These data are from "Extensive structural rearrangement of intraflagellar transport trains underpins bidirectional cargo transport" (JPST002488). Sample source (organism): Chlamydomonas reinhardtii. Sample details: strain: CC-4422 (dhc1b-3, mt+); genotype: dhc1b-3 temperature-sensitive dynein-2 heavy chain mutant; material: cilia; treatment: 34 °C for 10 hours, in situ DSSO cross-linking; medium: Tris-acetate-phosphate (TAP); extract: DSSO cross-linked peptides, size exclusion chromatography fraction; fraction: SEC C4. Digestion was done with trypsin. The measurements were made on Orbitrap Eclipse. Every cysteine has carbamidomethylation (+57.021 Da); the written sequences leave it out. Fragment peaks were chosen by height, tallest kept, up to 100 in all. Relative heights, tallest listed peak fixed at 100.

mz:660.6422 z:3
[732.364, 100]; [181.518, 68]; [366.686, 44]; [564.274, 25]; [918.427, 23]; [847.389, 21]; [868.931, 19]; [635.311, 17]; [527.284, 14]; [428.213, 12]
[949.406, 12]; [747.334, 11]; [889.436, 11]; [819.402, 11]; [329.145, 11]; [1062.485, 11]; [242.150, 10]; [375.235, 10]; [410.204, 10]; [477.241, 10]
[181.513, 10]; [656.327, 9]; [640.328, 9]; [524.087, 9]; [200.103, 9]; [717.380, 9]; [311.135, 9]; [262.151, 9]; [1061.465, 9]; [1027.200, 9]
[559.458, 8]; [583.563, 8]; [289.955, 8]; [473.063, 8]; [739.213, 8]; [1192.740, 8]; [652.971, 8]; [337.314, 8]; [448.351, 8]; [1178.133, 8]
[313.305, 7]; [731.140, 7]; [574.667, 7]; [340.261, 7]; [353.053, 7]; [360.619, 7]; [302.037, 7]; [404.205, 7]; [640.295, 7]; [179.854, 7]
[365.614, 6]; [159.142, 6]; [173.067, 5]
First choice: EAQVVFDCIADPASGASSR
P(correct): 0.99
Modifications: only the fixed ones
Molecular formula: C82H130N24O31S
Theoretical neutral mass: 1978.9055 Da
Precursor mass error: -0.3 ppm
Backbone bonds with an ion: 11 of 18
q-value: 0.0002
Protein's organism: Chlamydomonas reinhardtii
Ion assignments:
- y_2, 262.15
- y_5, 477.24
- y_6, 564.27
- y_7, 635.31
- y_8, 732.36
- y_8²⁺, 366.69
- y_9, 847.39
- y_10, 918.43
- b_3, 329.15
- b_4, 428.21
- b_5, 527.28
- b_8, 949.41
- b_9, 1062.49
- b_3-H2O, 311.14
- b_4-H2O, 410.20
- internal AQ, 200.10